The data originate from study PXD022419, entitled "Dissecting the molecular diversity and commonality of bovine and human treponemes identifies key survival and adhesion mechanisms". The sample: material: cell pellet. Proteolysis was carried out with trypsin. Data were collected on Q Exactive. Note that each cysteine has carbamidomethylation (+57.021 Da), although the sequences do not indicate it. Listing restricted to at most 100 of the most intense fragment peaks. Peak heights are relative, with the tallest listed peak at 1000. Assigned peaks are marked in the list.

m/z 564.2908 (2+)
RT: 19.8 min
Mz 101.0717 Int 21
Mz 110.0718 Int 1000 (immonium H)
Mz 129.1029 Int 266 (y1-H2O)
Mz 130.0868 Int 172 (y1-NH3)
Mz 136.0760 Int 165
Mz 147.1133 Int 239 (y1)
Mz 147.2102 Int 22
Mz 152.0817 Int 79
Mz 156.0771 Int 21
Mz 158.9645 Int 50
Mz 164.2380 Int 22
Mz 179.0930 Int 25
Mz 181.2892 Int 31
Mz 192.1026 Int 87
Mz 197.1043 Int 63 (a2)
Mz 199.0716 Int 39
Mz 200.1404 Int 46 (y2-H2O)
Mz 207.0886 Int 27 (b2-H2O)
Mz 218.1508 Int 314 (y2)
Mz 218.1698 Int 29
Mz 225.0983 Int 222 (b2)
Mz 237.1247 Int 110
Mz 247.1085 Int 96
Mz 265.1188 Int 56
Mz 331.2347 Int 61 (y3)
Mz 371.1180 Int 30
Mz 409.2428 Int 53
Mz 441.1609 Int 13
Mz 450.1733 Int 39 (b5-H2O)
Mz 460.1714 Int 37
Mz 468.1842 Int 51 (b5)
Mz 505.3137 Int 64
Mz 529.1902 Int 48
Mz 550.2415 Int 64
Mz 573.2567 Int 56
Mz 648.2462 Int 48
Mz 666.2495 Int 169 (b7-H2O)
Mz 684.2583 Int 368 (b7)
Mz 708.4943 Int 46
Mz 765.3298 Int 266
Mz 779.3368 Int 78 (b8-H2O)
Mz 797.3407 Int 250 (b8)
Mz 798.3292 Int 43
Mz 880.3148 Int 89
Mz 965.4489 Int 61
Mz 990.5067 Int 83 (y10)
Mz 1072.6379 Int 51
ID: HSAGDSEIIAK
Estimated confidence: 0.99
Monoisotopic mass: 1126.5619 Da; Precursor error: +4.6 ppm; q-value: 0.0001; From protein: 23S rRNA (Guanosine(2251)-2'-O)-methyltransferase RlmB (rlmB, A0A0B7GUS9)